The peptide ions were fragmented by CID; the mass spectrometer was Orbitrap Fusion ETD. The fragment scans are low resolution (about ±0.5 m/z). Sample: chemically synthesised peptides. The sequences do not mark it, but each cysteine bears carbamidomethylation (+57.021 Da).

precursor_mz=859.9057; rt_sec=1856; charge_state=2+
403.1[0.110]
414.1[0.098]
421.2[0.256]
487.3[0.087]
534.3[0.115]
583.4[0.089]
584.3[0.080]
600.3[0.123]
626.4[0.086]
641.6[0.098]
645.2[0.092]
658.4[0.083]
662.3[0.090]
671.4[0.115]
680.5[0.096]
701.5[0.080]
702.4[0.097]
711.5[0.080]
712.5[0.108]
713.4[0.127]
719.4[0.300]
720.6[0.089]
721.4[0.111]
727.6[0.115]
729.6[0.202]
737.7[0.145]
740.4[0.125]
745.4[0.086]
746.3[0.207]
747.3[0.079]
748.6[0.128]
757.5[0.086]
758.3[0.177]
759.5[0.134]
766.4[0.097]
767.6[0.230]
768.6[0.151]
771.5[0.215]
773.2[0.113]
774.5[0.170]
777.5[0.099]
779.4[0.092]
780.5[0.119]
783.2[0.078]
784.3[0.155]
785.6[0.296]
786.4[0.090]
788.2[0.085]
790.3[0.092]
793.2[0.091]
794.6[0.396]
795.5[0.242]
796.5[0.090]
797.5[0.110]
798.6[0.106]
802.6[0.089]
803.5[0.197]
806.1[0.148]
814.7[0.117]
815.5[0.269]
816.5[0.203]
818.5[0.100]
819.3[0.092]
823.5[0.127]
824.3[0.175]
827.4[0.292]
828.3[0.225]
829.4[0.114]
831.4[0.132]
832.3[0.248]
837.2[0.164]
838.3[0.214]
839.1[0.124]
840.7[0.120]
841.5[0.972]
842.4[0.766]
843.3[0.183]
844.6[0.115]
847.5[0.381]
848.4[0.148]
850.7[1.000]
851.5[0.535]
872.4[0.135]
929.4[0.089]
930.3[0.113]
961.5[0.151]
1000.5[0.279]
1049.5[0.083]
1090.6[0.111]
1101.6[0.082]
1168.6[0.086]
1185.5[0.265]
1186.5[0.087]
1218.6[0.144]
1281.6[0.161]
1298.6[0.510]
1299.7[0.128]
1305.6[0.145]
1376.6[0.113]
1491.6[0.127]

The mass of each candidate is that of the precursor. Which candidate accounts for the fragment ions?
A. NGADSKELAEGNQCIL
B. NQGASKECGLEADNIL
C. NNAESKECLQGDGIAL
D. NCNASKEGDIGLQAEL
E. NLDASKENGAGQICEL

Answer: E
The number of matched b and y ions is 7 for A, 5 for B, 7 for C, 3 for D and 23 for E.

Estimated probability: 99%
Labelled peaks:
* 421.2 = y3
* 534.3 = y4
* 662.3 = y5
* 719.4 = y6
* 790.3 = y7
* 847.5 = y8
* 961.5 = y9
* 1090.6 = y10
* 1218.6 = y11
* 1305.6 = y12
* 1376.6 = y13
* 1491.6 = y14
* 414.1 = b4
* 758.3 = b7
* 872.4 = b8
* 929.4 = b9
* 1000.5 = b10
* 1185.5 = b12
* 1298.6 = b13
* 794.6 = b15++
* 702.4 = y6-NH3
* 740.4 = b7-H2O
* 1168.6 = b12-NH3
* 1281.6 = b13-NH3
* 850.7 = p-H2O++
* 848.4 = y8 13C
* 1186.5 = b12 13C
* 1299.7 = b13 13C